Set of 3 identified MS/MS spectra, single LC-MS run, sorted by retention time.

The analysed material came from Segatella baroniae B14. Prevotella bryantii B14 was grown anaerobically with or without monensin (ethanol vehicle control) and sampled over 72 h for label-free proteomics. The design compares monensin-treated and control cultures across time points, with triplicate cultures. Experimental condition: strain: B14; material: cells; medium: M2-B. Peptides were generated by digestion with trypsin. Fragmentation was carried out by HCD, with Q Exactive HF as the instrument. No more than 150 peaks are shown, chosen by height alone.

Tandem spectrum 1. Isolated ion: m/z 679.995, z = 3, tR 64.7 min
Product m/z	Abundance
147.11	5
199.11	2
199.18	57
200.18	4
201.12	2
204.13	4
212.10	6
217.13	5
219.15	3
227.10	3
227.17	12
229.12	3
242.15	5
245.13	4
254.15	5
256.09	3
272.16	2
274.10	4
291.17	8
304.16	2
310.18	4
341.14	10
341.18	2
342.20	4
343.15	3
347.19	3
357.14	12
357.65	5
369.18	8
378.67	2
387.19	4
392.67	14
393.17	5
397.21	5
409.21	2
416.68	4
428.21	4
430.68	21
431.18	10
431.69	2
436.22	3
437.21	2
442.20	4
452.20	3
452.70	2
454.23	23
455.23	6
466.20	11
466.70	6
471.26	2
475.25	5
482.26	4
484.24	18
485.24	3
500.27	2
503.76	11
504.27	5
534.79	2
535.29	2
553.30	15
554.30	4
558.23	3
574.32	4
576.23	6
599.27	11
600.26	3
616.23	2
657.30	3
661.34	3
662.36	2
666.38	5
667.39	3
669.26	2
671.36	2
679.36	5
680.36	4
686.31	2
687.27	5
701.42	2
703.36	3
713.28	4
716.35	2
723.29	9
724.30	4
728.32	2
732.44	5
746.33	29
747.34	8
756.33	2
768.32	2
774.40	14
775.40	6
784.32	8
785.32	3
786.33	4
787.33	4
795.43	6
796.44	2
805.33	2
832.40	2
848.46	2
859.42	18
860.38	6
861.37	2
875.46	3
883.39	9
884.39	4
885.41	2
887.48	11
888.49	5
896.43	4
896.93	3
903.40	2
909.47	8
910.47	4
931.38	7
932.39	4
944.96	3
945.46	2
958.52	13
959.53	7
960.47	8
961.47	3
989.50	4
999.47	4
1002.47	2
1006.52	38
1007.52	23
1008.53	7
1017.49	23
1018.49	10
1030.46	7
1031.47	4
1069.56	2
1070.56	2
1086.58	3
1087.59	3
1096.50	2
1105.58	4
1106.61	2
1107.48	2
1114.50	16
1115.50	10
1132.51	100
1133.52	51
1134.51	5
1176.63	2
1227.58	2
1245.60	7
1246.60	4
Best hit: FPESFDHAVPNELVYSGK with an M+2 precursor
Confidence: 0.99
Other contenders: -
Elemental formula: C94H134N22O29
Calculated monoisotopic mass: 2034.9687 Da
Bonds covered: 14 of 17
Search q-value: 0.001
Residues the ladder does not order: E3-D6
Assigned peaks: 147.11 y1, 204.13 y2, 217.13 a2, 245.13 b2, 291.17 y3, 341.14 int PNE, 342.20 int ELV, 430.68 b7^2+, 431.18 b7^2+ isotope, 431.69 b7^2+ 2nd isotope, 436.22 y4-H2O, 454.23 y4, 455.23 y4 isotope, 466.20 b8^2+, 466.70 b8^2+ isotope, 503.76 y9^2+, 504.27 y9^2+ isotope, 553.30 y5, 554.30 y5 isotope, 576.23 int PESFD, 666.38 y6, 667.39 y6 isotope, 713.28 int PESFDH, 723.29 b6, 724.30 b6 isotope, 795.43 y7, 896.43 y16^2+, 896.93 y16^2+ isotope, 903.40 a8, 909.47 y8, 910.47 y8 isotope, 931.38 b8, 932.39 b8 isotope, 944.96 y17^2+, 945.46 y17^2+ isotope, 1002.47 a9, 1006.52 y9, 1007.52 y9 isotope, 1008.53 y9 2nd isotope, 1018.49 precursor^2+, 1030.46 b9, 1031.47 b9 isotope, 1105.58 y10, 1176.63 y11

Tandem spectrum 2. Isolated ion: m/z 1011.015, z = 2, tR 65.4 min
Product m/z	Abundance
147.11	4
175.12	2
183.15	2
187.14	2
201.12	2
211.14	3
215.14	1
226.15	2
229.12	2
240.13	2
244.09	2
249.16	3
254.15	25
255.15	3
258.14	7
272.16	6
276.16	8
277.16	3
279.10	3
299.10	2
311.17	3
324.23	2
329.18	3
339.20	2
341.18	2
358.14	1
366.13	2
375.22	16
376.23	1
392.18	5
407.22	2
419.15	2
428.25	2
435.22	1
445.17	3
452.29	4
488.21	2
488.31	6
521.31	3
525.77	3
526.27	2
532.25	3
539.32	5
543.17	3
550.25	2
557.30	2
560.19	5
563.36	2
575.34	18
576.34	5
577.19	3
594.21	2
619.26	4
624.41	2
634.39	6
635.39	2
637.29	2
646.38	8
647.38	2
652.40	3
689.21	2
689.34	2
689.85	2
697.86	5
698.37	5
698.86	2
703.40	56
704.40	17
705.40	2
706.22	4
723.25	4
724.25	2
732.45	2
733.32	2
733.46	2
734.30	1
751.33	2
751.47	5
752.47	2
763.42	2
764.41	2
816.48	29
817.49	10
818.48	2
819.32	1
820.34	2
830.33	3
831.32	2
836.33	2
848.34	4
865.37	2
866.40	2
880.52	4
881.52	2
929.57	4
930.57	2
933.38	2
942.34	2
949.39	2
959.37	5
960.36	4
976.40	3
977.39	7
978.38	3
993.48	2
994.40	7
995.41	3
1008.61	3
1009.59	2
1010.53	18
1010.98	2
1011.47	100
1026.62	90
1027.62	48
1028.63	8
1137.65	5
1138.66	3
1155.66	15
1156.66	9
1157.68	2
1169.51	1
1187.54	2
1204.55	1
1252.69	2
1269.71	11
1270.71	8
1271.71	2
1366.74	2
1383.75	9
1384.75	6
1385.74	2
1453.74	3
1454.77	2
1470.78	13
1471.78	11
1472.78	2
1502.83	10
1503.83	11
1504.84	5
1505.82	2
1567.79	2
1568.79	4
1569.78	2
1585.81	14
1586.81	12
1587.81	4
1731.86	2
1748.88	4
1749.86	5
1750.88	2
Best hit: GTIYDSNNEPIIGASIVEK with an M+1 precursor
Confidence: 0.99
Other contenders: -
Elemental formula: C88H142N22O32
Calculated monoisotopic mass: 2019.0161 Da
Bonds covered: 16 of 18
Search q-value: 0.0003
Residues the ladder does not order: G1-I3
Assigned peaks: 147.11 y1, 183.15 int PI-CO, 187.14 int TI-CO, 201.12 int SI, 211.14 int PI, 215.14 int TI, 229.12 int VE, 244.09 int NE, 249.16 int IY-CO, 254.15 b3-H2O, 255.15 b3-H2O isotope, 258.14 y2-H2O, 272.16 b3, 276.16 y2, 277.16 int IY, 279.10 int YD, 324.23 int PII, 329.18 int IGAS, 358.14 int NNE, 366.13 int YDS, 375.22 y3, 376.23 y3 isotope, 392.18 int IYD, 435.22 b4, 445.17 int SNNE, 452.29 int PIIGA, 488.31 y4, 532.25 b5-H2O, 539.32 int PIIGAS, 550.25 b5, 575.34 y5, 576.34 y5 isotope, 637.29 b6, 646.38 y6, 647.38 y6 isotope, 703.40 y7, 704.40 y7 isotope, 705.40 y7 2nd isotope, 733.32 b7-H2O, 734.30 b7-NH3, 751.33 b7, 816.48 y8, 817.49 y8 isotope, 818.48 y8 2nd isotope, 848.34 b8-NH3, 865.37 b8, 929.57 y9, 930.57 y9 isotope, 976.40 b9-H2O, 977.39 b9-NH3, 978.38 b9-NH3 isotope, 994.40 b9, 995.41 b9 isotope, 1008.61 y10-H2O, 1026.62 y10, 1027.62 y10 isotope, 1028.63 y10 2nd isotope, 1137.65 y11-H2O, 1138.66 y11-H2O isotope, 1155.66 y11, 1156.66 y11 isotope, 1204.55 b11, 1252.69 y12-NH3, 1269.71 y12, 1270.71 y12 isotope, 1271.71 y12 2nd isotope, 1383.75 y13, 1384.75 y13 isotope, 1385.74 y13 2nd isotope, 1453.74 y14-NH3, 1470.78 y14, 1471.78 y14 isotope, 1472.78 y14 2nd isotope, 1567.79 y15-H2O, 1568.79 y15-NH3, 1569.78 y15-NH3 isotope, 1585.81 y15, 1586.81 y15 isotope, 1587.81 y15 2nd isotope, 1731.86 y16-NH3, 1748.88 y16

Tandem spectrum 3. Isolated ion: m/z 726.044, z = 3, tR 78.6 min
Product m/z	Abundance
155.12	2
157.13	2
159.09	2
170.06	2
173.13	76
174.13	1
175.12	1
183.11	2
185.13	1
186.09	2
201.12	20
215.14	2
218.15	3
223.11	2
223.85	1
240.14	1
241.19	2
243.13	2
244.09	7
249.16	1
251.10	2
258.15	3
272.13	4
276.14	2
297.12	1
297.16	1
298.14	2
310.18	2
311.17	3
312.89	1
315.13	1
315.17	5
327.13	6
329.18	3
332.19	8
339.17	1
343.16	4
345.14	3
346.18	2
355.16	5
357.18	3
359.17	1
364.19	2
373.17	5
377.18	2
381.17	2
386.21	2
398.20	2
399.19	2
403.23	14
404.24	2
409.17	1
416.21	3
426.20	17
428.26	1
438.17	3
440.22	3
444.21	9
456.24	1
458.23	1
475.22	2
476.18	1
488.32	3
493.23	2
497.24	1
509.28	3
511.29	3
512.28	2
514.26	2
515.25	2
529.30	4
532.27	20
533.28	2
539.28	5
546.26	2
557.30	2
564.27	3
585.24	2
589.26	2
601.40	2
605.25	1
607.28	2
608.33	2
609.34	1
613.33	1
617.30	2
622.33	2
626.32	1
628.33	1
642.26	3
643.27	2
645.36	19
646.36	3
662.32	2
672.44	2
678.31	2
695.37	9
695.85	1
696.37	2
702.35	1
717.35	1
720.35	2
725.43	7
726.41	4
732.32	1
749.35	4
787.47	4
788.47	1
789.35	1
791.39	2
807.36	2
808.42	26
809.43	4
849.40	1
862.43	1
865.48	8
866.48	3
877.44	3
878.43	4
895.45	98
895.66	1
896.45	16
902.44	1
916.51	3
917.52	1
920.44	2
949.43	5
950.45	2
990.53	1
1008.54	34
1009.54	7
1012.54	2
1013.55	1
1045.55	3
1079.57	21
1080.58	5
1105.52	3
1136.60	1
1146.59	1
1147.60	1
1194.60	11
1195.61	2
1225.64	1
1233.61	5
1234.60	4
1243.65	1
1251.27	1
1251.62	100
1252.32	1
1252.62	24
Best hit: FQTVLVDEPTEEDAISILR with an M+1 precursor
Confidence: 0.85
Other contenders: other 0.15
Elemental formula: C96H155N23O34
Calculated monoisotopic mass: 2174.1107 Da
Bonds covered: 11 of 18
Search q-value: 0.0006
Residues the ladder does not order: F1-Q2, V4-E8, S16-L18
Assigned peaks: 175.12 y1, 276.14 b2, 359.17 b3-H2O, 377.18 b3, 488.32 y4, 601.40 y5, 622.33 y11^2+, 672.44 y6, 787.47 y7, 788.47 y7 isotope, 916.51 y8, 917.52 y8 isotope, 1045.55 y9, 1146.59 y10, 1147.60 y10 isotope, 1225.64 y11-H2O, 1243.65 y11